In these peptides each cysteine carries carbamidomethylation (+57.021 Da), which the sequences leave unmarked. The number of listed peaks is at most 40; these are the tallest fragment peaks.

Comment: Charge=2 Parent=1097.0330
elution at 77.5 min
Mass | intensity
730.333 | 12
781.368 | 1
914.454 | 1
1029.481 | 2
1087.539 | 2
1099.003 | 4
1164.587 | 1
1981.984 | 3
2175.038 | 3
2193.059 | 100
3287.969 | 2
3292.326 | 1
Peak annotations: 730.333: y6 | 781.368: b7 | 914.454: y8 | 1029.481: y9 | 1164.587: b11 | 2193.059: precursor
Likeliest peptide: DPQPTELAQLADALPNEQDK [toss-up]
Measured neutral mass: 2192.051 Da

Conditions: Proteolysis was carried out with trypsin. Instrument for these spectra: timsTOF Pro.